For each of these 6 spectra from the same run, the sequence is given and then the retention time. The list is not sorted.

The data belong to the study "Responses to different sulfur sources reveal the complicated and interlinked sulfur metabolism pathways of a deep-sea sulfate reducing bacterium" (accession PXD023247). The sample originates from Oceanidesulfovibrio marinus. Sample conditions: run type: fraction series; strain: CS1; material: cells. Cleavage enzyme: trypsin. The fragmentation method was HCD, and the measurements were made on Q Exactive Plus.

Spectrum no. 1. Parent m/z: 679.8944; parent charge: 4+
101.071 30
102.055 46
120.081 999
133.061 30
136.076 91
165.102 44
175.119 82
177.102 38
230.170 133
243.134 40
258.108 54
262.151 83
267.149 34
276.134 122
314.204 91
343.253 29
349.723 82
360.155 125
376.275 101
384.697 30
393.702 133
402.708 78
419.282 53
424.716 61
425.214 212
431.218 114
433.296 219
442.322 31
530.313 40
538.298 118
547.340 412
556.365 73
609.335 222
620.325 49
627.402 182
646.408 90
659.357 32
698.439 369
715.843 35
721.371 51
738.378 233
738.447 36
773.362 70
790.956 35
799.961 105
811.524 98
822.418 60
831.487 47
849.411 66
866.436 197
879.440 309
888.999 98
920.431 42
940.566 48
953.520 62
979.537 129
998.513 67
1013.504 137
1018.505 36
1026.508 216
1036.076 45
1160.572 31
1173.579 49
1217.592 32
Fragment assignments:
Imm-E	102.055
Imm-F	120.081
whole tag	230.170
int. LE	243.134
b1	343.253
int. PFD	360.155
y1	376.275
y2	433.296
b2	442.322
y3-NH3	530.313
y3	547.340
b3	556.365
b4	627.402
y4	646.408
int. N(+0.98)GEK(+229.16)	659.357
b5	698.439
y9²⁺	738.447
b11-H2O²⁺	790.956
b11²⁺	799.961
b6	811.524
y11²⁺	831.487
y12²⁺	888.999
b7	940.566
y13²⁺	953.520
b14²⁺	979.537
b15²⁺	1036.076
Best match: (+229.16)-LVNAALEN(+0.98)GEK(+229.16)PFDIVNGK(+229.16), probability 98%
Recorded at 48.0 min

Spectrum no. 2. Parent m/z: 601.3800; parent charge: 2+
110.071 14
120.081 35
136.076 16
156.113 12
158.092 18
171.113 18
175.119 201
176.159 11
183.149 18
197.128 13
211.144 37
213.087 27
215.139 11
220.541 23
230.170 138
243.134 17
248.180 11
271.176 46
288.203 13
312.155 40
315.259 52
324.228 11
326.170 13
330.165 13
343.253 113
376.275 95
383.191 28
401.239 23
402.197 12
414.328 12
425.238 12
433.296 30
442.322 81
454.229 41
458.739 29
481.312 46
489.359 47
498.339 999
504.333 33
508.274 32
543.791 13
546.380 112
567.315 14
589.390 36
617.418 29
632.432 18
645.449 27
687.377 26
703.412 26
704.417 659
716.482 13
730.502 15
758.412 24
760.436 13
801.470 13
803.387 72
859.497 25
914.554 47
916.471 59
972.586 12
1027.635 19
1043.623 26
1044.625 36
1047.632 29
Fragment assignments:
Imm-F	120.081
y1-NH3	158.092
y1	175.119
int. PL-CO	183.149
int. PL	211.144
int. DP	213.087
whole tag	230.170
y2-NH3	271.176
y2	288.203
a1	315.259
int. PLI	324.228
int. DPL	326.170
b1	343.253
a2	414.328
b2	442.322
y4-NH3	481.312
y4	498.339
b3	589.390
b4	704.417
y6	760.436
b5	801.470
y7	859.497
b6	914.554
b7	1027.635
Best match: (+229.16)-LVFDPLIR, probability 99%
Recorded at 52.2 min

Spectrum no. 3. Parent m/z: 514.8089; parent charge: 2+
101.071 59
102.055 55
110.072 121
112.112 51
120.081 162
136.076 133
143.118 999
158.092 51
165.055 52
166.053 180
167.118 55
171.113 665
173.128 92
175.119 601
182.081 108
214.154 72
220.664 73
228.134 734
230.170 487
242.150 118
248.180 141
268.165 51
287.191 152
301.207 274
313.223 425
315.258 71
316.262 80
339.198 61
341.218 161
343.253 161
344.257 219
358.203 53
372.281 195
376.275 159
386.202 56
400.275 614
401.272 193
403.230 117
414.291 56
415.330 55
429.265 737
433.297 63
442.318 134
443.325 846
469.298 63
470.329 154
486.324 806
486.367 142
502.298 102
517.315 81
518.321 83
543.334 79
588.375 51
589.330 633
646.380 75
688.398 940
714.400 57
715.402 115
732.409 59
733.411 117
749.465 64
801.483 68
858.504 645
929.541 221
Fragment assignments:
a2	143.118
y1-NH3	158.092
b2	171.113
y1	175.119
b3	228.134
int. AGI	242.150
a4	313.223
b4	341.218
y3-NH3	386.202
y3	403.230
y4	502.298
y5	589.330
y6	688.398
y7	801.483
y8	858.504
y9	929.541
Best match: VAGIVSVLDR, probability 99%
Recorded at 33.9 min

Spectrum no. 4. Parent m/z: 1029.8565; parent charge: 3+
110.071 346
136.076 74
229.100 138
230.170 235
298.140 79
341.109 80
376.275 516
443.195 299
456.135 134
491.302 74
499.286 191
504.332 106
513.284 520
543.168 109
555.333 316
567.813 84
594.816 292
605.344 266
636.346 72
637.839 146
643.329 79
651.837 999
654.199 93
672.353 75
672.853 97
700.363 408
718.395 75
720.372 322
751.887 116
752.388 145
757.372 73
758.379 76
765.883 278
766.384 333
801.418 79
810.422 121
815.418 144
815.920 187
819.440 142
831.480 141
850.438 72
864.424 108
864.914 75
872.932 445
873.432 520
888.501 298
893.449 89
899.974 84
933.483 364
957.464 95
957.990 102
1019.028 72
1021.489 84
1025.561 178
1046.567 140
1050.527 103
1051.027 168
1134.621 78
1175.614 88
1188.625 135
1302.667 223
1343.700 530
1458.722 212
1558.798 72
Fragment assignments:
Imm-H	110.071
Imm-Y	136.076
int. PM	229.100
whole tag	230.170
int. PAE	298.140
y1	376.275
int. PMVD	443.195
y2	491.302
b7²⁺	513.284
b3	555.333
b8²⁺	594.816
y3	605.344
b9-NH3²⁺	643.329
b9²⁺	651.837
y10²⁺	672.353
y10²⁺ isotope	672.853
b10²⁺	700.363
b4	718.395
y4	720.372
b11-NH3²⁺	757.372
b11²⁺	765.883
b11²⁺ isotope	766.384
b12²⁺	815.418
b12²⁺ isotope	815.920
y5	819.440
b5	831.480
b13-NH3²⁺	864.424
b13²⁺	872.932
b13²⁺ isotope	873.432
b6	888.501
y14²⁺	893.449
y6	933.483
b16²⁺	1021.489
b7	1025.561
y7	1046.567
y8	1175.614
b8	1188.625
b9	1302.667
y10	1343.700
y11	1458.722
Best match: (+229.16)-PLDYLGHYNPMVDPAEINVDNDK(+229.16), probability 99%
Recorded at 50.7 min

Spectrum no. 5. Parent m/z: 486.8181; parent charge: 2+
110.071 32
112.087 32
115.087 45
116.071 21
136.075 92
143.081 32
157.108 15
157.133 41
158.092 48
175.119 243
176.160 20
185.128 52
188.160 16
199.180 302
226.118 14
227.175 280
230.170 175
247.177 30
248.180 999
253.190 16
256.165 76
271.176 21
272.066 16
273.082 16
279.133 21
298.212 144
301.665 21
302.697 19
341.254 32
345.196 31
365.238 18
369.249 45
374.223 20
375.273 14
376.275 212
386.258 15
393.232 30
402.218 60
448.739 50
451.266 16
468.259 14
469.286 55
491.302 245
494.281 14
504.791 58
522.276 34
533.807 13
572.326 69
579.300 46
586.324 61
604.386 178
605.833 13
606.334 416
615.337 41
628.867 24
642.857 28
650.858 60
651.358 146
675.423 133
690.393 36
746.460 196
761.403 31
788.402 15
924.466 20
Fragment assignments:
a2	199.180
b2	227.175
whole tag	230.170
int. LAA	256.165
b3	298.212
a4	341.254
b4	369.249
y1	376.275
y2	491.302
y3	604.386
y4	675.423
y5	746.460
Best match: LLAALDK(+229.16), probability 98%
Recorded at 29.6 min

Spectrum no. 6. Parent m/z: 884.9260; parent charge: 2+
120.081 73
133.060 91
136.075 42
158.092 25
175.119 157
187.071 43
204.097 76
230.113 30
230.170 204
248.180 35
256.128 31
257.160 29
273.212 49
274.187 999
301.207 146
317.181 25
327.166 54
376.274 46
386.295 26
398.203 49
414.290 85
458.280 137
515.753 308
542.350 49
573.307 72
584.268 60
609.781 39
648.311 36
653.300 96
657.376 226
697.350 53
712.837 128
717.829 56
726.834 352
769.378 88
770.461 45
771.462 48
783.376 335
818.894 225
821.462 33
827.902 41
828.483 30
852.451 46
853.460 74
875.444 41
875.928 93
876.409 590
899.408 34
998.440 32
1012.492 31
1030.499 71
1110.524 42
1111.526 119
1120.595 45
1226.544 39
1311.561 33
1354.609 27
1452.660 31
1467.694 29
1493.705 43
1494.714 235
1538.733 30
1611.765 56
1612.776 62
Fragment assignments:
Imm-F	120.081
y1	133.060
y2-NH3	187.071
y2	204.097
whole tag	230.170
y3	317.181
b2	458.280
b7²⁺	515.753
b3	573.307
b9²⁺	609.781
b10²⁺	653.300
b11-H2O²⁺	717.829
b11²⁺	726.834
b12²⁺	783.376
b13²⁺	818.894
p-NH3²⁺	876.409
b7-H2O	1012.492
b7	1030.499
y12	1311.561
b11	1452.660
Best match: (+229.16)-LDDRGEDGMSFIAN, probability 99%
Recorded at 37.2 min